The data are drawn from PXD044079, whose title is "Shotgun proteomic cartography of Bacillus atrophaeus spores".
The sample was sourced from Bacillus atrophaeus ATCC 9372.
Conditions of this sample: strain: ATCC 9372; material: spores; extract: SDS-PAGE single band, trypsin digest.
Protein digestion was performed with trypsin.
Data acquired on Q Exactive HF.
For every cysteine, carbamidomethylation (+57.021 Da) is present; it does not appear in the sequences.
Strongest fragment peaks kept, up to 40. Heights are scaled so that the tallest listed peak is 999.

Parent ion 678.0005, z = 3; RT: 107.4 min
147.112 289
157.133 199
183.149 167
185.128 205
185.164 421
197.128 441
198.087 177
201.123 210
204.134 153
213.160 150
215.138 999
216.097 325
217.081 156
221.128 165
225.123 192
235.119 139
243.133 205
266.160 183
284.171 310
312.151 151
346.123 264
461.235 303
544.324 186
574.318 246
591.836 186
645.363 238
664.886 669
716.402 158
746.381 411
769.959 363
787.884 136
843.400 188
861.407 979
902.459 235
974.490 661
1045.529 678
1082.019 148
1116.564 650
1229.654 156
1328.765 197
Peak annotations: y1+ = 147.112, int. LA-CO = 157.133, int. LA = 185.128, int. SQ-H2O = 198.087, int. LS = 201.123, a2+ = 215.138, int. SQ = 216.097, int. SE = 217.081, b2-H2O+ = 225.123, b2+ = 243.133, y2-H2O+ = 266.160, y2+ = 284.171, b3-H2O+ = 312.151, int. SEE = 346.123, y4+ = 544.324, y6+ = 746.381, y14++ = 787.884, y7-H2O+ = 843.400, y7+ = 861.407, y8+ = 974.490, y9+ = 1045.529, y10+ = 1116.564, y11+ = 1229.654
Potential peptides:
#1 ELSQSEELAALDSDFLHK: 99%
Chemical formula: C88H138N22O33
Monoisotopic mass: 2030.9797 Da
Bonds covered: 11 of 17
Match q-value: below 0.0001
Source protein: DUF2564 family protein (BATR1942_08825, A0ABM5LXV0)
Residues: 51-68
Observed mass: 2030.980 Da
Order not fixed by the main ion series: E1-L2, S3-Q4, S5-E7, S13-D14, F15-L16